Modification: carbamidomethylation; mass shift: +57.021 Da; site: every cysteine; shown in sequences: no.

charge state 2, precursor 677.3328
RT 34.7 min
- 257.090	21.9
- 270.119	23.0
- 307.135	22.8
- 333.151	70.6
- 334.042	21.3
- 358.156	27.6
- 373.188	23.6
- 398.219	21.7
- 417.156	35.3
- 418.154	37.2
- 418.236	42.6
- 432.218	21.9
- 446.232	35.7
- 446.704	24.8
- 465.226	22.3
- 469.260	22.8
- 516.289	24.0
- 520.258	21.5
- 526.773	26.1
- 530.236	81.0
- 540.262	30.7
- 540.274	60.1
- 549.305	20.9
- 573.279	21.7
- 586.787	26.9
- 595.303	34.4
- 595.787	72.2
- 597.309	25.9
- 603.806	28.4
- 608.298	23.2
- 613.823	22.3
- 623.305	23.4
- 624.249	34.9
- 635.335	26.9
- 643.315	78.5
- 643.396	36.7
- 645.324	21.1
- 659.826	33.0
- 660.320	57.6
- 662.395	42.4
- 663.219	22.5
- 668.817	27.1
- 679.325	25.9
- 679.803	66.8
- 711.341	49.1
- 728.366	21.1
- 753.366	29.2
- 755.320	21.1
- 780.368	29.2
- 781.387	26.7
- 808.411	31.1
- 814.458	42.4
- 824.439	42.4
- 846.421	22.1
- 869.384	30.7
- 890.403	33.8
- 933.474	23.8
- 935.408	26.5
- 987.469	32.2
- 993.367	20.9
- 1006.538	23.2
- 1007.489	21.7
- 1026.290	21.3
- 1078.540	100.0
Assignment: FQGLQHLLCTH 99%
Modified residues: only the fixed ones; Chemical formula: C60H92N18O16S; Calculated mass: 1352.6659 Da; Error: -11.0 ppm; Backbone bonds with an ion: 8 of 10; Cleavage: one end was not made by the enzyme
Fragment assignments: b3 333.151, y3 417.156, b4 446.232, b8^2+ 469.260, y4 530.236, b9-H2O^2+ 540.274, y10-NH3^2+ 595.303, y10^2+ 603.806, y5 643.315, prec-NH3^2+ 668.817, b6 711.341, y6 780.368, b7 824.439, y9 1078.540

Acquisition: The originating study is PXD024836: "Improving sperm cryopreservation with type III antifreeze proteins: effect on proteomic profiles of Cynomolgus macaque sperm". Experimental condition: organism: Macaca fascicularis; material: sperm. Enzyme: trypsin. Which instrument? timsTOF Pro.